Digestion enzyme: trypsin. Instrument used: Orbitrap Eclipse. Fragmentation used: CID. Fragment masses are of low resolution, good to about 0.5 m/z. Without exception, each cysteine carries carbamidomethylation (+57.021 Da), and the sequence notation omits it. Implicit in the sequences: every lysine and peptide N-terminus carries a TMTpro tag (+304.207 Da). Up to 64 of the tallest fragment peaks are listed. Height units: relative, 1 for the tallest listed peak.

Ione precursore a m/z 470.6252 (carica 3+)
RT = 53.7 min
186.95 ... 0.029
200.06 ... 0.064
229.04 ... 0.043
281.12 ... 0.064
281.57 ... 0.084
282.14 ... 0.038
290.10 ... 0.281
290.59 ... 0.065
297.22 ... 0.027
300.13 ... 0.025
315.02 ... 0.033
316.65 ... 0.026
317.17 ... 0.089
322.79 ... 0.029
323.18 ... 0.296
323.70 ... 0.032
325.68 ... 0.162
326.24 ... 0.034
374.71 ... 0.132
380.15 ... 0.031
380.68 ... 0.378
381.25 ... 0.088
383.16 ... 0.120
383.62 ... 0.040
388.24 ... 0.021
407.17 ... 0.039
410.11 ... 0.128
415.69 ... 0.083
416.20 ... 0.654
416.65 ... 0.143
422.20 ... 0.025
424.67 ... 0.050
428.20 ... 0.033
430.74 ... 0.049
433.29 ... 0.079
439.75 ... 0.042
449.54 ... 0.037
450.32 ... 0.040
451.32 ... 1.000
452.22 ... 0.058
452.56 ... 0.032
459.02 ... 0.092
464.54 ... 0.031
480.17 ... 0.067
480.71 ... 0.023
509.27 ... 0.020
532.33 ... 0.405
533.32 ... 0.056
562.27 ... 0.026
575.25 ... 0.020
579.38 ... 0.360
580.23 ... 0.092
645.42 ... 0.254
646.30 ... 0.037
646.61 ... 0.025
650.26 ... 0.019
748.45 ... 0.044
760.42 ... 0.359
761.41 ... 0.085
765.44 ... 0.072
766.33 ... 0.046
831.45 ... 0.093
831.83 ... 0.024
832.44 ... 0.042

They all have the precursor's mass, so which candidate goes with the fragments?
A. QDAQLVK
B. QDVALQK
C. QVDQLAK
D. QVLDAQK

QVLDAQK (D). Looking at matched b and y ions, we get 2 for A, 5 for B, 4 for C and 13 for D.

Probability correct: 0.99
Peak assignments: 290.10 y2++; 323.18 b3++; 325.68 y3++; 374.71 y4-NH3++ or y4-H2O++; 380.68 b4++; 383.16 y4++; 416.20 b5++; 439.75 y5++; 451.32 y1; 452.22 y1 isotope; 532.33 b2; 533.32 b2 isotope; 579.38 y2; 580.23 y2 isotope; 645.42 b3; 646.30 b3 isotope; 760.42 b4; 761.41 b4 isotope; 765.44 y4; 766.33 y4 isotope; 831.45 b5